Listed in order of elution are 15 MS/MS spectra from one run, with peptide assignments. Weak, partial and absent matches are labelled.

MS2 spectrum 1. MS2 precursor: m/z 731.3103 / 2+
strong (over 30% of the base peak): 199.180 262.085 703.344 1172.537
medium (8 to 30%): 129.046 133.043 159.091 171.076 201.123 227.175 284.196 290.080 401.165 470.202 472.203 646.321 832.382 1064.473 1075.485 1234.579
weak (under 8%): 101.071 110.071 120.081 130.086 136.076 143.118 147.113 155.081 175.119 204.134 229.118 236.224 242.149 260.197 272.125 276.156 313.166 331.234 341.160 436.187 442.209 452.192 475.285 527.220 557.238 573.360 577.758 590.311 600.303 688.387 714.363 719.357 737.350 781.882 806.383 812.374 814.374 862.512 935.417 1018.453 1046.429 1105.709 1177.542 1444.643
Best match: C[Carbamidomethyl]EPGWEGPLC[Carbamidomethyl]EK (almost certain)
Molecular formula: C62H92N16O21S2; Cleavages seen: 9 of 11; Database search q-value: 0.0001; Taxon: Rattus norvegicus
Interpreted peaks: y1 147.113 | y2 276.156 | y3 436.187 | y5 646.321 | y6 703.344 | y7 832.382 | y8 1018.453 | y9 1075.485 | y10 1172.537 | b2 290.080 | y1-NH3 130.086 | y7-H2O 814.374 | y10-H2O²⁺ 577.758 | a1 133.043 | a2 262.085 | int PG 155.081 | int PGW 341.160 | int EPGW 470.202 | int PGWEG 527.220 | immonium W 159.091
Apparently also in the isolation window: IIGIEESEDSQLK, charge 2, m/z 730.88; its peaks: b2 227.175 | y2 260.197 | b3 284.196 | y4 475.285 | y5 590.311 | y6 719.357 | y7 806.383 | y9 1064.473 | y11 1234.579

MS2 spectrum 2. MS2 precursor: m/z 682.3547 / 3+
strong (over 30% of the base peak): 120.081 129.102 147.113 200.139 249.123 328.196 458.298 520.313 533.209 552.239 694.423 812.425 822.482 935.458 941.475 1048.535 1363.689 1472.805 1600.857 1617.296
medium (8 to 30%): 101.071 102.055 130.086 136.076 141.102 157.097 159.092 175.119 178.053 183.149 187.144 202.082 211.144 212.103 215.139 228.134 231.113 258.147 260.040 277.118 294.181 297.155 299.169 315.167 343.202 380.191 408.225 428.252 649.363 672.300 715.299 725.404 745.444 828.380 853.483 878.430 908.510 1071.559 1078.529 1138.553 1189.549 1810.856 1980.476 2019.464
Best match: EDTVQSTILLRPPYC[Carbamidomethyl]PR (about even)
Interpreted peaks: y1 175.119 | y12 1472.805 | y13 1600.857 | b15-H2O²⁺ 878.430 | a1 102.055 | immonium Q 101.071 | immonium Y 136.076

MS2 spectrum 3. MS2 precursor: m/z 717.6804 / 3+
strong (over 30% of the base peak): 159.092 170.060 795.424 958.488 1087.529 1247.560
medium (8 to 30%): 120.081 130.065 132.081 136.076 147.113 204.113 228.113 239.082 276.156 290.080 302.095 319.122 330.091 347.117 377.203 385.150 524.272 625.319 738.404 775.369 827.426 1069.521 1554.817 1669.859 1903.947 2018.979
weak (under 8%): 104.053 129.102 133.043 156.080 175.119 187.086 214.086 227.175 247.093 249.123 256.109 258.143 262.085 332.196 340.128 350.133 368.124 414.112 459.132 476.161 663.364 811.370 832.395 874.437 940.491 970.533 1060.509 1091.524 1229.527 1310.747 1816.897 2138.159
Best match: HINDYVSYVWVGDNQVSR (about even)
Interpreted peaks: y1 175.119 | y7 775.369 | y8 874.437 | y9 1060.509 | b9 1091.524 | b7-H2O 811.370 | immonium Y 136.076 | immonium W 159.092
Apparently also in the isolation window: WC[Carbamidomethyl]EYGLTFTEK, charge 2, m/z 717.32; its peaks: y1 147.113 | y2 276.156 | b2 347.117 | y3 377.203 | b3 476.161 | y4 524.272 | y5 625.319 | y6 738.404 | y7 795.424 | y8 958.488 | y9 1087.529 | y10 1247.560

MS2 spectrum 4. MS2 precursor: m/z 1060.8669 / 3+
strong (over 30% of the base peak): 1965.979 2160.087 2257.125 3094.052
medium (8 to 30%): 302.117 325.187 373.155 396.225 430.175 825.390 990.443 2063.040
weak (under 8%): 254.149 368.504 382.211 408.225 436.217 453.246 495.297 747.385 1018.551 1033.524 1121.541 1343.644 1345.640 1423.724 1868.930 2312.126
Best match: [Acetyl]-MQAGPVQAVPPPPPVVTEPKQPNEEEASSK (highly likely)
Molecular formula: C139H222N36O47S; Cleavages seen: 11 of 29; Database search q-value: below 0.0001; Taxon: Rattus norvegicus
Interpreted peaks: y9 990.443 | y12 1343.644 | y17 1868.930 | y18 1965.979 | y19 2063.040 | y20 2160.087 | y21 2257.125 | b2 302.117 | b3 373.155 | b4 430.175 | b8 825.390 | int GPV 254.149 | int PVQ 325.187 | int GPVQ 382.211 | int PVQA 396.225 | int PVQAV 495.297

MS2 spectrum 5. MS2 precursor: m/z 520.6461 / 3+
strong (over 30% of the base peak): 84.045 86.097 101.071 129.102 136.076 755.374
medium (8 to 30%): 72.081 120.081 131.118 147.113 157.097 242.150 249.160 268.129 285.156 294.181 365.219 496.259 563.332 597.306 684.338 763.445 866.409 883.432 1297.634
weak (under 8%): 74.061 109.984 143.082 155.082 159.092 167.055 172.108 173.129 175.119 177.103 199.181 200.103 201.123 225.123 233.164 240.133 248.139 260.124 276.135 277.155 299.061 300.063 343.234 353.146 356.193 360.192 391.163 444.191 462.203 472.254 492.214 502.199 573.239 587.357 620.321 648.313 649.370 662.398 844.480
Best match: QTIFLLEKPFPVK (about even); else QITFLLEKPFPVK (less likely)
Two adjacent residues could be the other way round.
Interpreted peaks for the first candidate: y1 147.113 | y1²⁺ 74.061 | y3 343.234 | y5 587.357 | y5²⁺ 294.181 | y1-H2O 129.102 | b4-H2O 472.254 | b11-NH3²⁺ 649.370 | a1 101.071 | immonium V 72.081 | immonium E-H2O 84.045 | immonium L/I 86.097 | immonium F 120.081

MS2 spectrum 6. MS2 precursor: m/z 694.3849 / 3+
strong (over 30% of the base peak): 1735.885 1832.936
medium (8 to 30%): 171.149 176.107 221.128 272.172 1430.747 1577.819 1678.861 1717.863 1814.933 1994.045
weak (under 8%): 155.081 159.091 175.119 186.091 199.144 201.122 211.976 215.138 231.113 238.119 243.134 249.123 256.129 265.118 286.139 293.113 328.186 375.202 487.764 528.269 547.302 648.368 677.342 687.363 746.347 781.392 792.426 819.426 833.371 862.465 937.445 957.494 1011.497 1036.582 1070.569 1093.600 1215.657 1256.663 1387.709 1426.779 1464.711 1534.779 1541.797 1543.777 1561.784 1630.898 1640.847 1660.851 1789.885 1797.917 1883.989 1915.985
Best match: VVELVDAVYGPYKPYQLK (highly likely)
Molecular formula: C100H153N21O27; Cleavages seen: 9 of 17; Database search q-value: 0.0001; Taxon: Rattus norvegicus
Interpreted peaks: y5 648.368 | y8 1036.582 | y9 1093.600 | y9²⁺ 547.302 | y10 1256.663 | y12 1426.779 | y13 1541.797 | y14 1640.847 | b2 199.144 | b3 328.186 | a2 171.149

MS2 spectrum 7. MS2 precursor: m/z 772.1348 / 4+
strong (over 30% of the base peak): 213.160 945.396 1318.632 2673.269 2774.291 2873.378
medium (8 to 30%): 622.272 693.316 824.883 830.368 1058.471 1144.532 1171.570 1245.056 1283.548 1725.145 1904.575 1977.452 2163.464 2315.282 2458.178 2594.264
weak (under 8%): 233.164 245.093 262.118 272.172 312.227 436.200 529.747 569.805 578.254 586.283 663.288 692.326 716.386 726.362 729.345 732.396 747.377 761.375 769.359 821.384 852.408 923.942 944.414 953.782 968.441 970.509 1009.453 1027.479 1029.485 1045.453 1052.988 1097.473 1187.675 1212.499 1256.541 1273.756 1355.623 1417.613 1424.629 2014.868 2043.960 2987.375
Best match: VIVTSENGVRADDPNSIFLIDHAWTC[Carbamidomethyl]R (highly likely)
Molecular formula: C134H209N39O43S; Cleavages seen: 11 of 26; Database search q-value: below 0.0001; Taxon: Rattus norvegicus
Interpreted peaks: y3 436.200 | y4 622.272 | y5 693.316 | y6 830.368 | y7 945.396 | y8 1058.471 | y8²⁺ 529.747 | y9 1171.570 | y9²⁺ 586.283 | y10 1318.632 | y23 2673.269 | y24 2774.291 | y25 2873.378 | b2 213.160 | b3 312.227 | b7-NH3 726.362
Apparently also in the isolation window: FNADEFEDMVAEK, charge 2, m/z 772.83; its peaks: b2 262.118 | y6 692.326 | y8 968.441 | y9 1097.473 | y10 1212.499 | y11 1283.548

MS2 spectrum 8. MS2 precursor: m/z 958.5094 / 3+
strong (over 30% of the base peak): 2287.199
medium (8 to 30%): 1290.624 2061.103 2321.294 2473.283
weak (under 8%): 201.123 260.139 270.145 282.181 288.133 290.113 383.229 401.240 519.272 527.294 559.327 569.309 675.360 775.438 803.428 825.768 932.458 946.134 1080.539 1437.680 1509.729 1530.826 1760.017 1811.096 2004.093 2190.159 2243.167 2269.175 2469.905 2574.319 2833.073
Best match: LSVTWPEGDELVPNEVRPAGTPIGALR (highly likely)
Molecular formula: C128H205N35O40; Cleavages seen: 8 of 26; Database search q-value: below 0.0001
Interpreted peaks: y17 1760.017 | y19 2004.093 | y20 2061.103 | y21 2190.159 | y22 2287.199 | y23 2473.283 | y24 2574.319 | b2 201.123 | b4 401.240 | y15-NH3 1530.826 | y22-H2O 2269.175 | b3-H2O 282.181 | b4-H2O 383.229 | b5-H2O 569.309 | int TW-CO 260.139 | int TW 288.133
Apparently also in the isolation window: YGSVAFPNFEQGVAC[Carbamidomethyl]LR, charge 2, m/z 957.96; its peaks: y4 519.272 | y6 675.360 | y8 932.458 | y11 1290.624

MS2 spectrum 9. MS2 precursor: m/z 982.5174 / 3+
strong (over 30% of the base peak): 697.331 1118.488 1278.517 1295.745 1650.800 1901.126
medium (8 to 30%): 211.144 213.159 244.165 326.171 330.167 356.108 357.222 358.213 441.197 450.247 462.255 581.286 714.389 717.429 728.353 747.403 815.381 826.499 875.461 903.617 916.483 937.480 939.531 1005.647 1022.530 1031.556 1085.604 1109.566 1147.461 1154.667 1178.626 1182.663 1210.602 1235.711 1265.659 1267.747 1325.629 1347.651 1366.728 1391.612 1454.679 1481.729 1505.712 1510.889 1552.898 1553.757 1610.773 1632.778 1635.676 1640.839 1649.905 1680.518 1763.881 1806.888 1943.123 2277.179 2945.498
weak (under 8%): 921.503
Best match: RLSPQDKPIFLPVEDTSFQWVDSLK (almost certain)
Molecular formula: C136H209N33O40; Cleavages seen: 12 of 24; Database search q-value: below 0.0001; Taxon: Rattus norvegicus
Interpreted peaks: y4 462.255 | y6 747.403 | y7 875.461 | y8 1022.530 | y9 1109.566 | y10 1210.602 | y11 1325.629 | y12 1454.679 | y13 1553.757 | y14 1650.800 | y15 1763.881 | b3 357.222 | b10 1182.663 | b11 1295.745 | y14-H2O 1632.778 | a10 1154.667 | a11 1267.747 | int PVE 326.171 | int PIF 358.213 | int PVED 441.197

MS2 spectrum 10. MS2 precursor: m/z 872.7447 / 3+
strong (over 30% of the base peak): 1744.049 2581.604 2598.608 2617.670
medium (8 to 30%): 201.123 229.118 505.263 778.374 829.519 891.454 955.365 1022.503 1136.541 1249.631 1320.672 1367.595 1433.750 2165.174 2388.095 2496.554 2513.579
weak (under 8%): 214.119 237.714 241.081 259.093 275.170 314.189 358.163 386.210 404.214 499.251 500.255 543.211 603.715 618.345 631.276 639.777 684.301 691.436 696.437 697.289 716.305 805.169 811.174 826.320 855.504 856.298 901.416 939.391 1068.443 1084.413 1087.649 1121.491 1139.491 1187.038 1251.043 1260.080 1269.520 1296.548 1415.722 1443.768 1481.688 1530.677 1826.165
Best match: VEEEDDTEHVLALNMLC[Carbamidomethyl]LTEGAK (almost certain)
Molecular formula: C109H178N28O42S2; Cleavages seen: 14 of 22; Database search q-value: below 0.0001; Taxon: Rattus norvegicus
Interpreted peaks: y3 275.170 | y4 404.214 | y5 505.263 | y6 618.345 | y7 778.374 | y8 891.454 | y9 1022.503 | y10 1136.541 | y11 1249.631 | y12 1320.672 | y13 1433.750 | y21 2388.095 | b2 229.118 | b3 358.163 | b9 1084.413 | b11 1296.548 | b12 1367.595 | b12²⁺ 684.301 | y4-H2O 386.210 | y13-H2O 1415.722 | b11-H2O²⁺ 639.777 | a2 201.123

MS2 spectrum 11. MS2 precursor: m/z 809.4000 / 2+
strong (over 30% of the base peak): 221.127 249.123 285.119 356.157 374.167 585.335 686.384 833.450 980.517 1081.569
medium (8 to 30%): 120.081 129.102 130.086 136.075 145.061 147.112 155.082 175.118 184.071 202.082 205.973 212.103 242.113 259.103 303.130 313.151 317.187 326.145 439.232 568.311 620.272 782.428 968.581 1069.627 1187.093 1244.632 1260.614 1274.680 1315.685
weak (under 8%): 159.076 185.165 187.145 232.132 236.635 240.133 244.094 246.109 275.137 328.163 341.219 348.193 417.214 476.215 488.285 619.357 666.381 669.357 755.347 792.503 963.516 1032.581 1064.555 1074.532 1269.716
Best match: TGSGADGLSEPEGISLK (highly likely)
Molecular formula: C67H112N18O28; Cleavages seen: 5 of 16; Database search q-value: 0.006; Taxon: Rattus norvegicus
Interpreted peaks: y1 147.112 | y12 1244.632 | y13 1315.685 | b2 159.076 | b3 246.109 | b4 303.130 | b5 374.167 | y1-H2O 129.102 | y1-NH3 130.086 | b4-H2O 285.119 | b5-H2O 356.157 | a4 275.137 | int GSG-H2O 184.071 | int GSG 202.082 | int GAD 244.094

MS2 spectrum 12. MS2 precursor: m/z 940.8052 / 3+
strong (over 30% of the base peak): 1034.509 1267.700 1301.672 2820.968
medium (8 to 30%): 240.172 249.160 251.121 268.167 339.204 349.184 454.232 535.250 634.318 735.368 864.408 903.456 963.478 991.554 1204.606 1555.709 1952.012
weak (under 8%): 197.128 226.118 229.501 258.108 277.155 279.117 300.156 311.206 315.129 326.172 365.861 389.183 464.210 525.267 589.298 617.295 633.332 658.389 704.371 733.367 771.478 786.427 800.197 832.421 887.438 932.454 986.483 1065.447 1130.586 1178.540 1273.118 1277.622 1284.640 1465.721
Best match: VSGELFAQAPVEQYPGIAVETVADSSR (almost certain)
Molecular formula: C124H194N32O43; Cleavages seen: 14 of 26; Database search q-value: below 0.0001; Taxon: Rattus norvegicus
Interpreted peaks: y3 349.184 | y4 464.210 | y5 535.250 | y6 634.318 | y7 735.368 | y8 864.408 | y9 963.478 | y10 1034.509 | y12 1204.606 | y13 1301.672 | b6 633.332 | b7 704.371 | b8 832.421 | b9 903.456 | y6-NH3 617.295 | y11-NH3 1130.586 | y13-NH3 1284.640 | y19-NH3²⁺ 986.483 | b3-H2O 226.118 | int PV 197.128 | int EQ 258.108 | int APV 268.167 | int GEL 300.156 | int PVE 326.172 | int PGIA 339.204 | int QYP 389.183 | int PVEQ 454.232

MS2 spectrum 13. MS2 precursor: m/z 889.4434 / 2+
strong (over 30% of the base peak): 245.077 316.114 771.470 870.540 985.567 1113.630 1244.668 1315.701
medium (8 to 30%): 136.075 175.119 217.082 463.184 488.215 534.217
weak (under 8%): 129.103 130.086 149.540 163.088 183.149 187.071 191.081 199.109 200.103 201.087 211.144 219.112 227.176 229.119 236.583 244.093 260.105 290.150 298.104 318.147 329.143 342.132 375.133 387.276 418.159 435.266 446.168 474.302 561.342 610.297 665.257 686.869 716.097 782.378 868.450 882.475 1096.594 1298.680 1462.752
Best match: DEAFAMQDVPLSSIVR (almost certain)
Molecular formula: C77H124N20O26S; Cleavages seen: 12 of 15; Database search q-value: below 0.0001; Taxon: Rattus norvegicus
Interpreted peaks: y1 175.119 | y3 387.276 | y4 474.302 | y5 561.342 | y7 771.470 | y8 870.540 | y9 985.567 | y10 1113.630 | y11 1244.668 | y12 1315.701 | y13 1462.752 | b2 245.077 | b3 316.114 | b4 463.184 | b5 534.217 | b6 665.257 | y10-NH3 1096.594 | y12-NH3 1298.680 | b3-H2O 298.104 | a2 217.082 | int PL-CO 183.149 | int EA 201.087 | int PL 211.144 | int AF 219.112 | int QD 244.093 | int MQ 260.105 | int AFA 290.150 | int MQD 375.133 | int AMQD 446.168

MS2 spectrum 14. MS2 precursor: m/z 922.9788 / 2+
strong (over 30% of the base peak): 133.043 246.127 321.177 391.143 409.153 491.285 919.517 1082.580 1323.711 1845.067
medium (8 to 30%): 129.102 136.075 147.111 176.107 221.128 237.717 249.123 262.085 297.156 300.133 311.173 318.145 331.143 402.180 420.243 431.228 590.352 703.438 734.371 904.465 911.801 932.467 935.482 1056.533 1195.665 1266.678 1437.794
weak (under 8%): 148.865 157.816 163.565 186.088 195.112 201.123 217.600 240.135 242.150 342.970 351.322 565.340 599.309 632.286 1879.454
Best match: FTC[Carbamidomethyl]IGALYSELVAVSSK (almost certain)
Molecular formula: C83H133N19O26S; Cleavages seen: 13 of 16; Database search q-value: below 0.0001
Interpreted peaks: y1 147.111 | y3 321.177 | y4 420.243 | y5 491.285 | y6 590.352 | y7 703.438 | y9 919.517 | y10 1082.580 | y11 1195.665 | y12 1266.678 | y13 1323.711 | b2 249.123 | b3 409.153 | y1-H2O 129.102 | b3-H2O 391.143 | b6-H2O 632.286 | a2 221.128 | int IGA 242.150 | int TC[Carbamidomethyl] 262.085 | int C[Carbamidomethyl]IG 331.143 | int C[Carbamidomethyl]IGA 402.180 | immonium C(cam) 133.043 | immonium Y 136.075

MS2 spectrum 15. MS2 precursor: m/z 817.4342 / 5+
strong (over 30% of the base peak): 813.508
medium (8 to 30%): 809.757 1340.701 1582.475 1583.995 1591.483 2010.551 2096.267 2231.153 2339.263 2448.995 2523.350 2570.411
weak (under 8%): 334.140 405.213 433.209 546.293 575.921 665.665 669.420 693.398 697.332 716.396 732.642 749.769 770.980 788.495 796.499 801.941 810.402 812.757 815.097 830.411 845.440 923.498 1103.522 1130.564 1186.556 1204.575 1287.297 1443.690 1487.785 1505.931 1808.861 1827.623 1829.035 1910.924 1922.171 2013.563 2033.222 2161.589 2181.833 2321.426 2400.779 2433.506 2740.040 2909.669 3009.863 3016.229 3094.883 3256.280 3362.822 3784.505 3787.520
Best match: FADVLGLEEETLGSVPSPAC[Carbamidomethyl]ALLLLFPLTAQHENFRK (highly likely)
Molecular formula: C186H292N46O55S; Cleavages seen: 13 of 36; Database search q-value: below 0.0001; Taxon: Rattus norvegicus
Interpreted peaks: y6 830.411 | y9 1130.564 | y11 1340.701 | y12 1487.785 | y20 2339.263 | y22 2523.350 | b3 334.140 | b4 433.209 | b5 546.293 | b7 716.396 | b8 845.440 | b10 1103.522 | b11 1204.575 | b11-H2O 1186.556 | b14-H2O 1443.690 | a4 405.213

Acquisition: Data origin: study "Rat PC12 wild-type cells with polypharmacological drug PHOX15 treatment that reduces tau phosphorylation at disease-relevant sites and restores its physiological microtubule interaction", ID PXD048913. Sample source (organism): Rattus norvegicus. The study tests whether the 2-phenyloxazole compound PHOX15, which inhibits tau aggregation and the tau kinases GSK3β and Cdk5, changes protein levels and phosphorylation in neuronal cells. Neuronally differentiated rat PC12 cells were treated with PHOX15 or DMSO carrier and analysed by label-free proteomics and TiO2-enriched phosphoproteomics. Cleaved with trypsin. The data come from Q Exactive.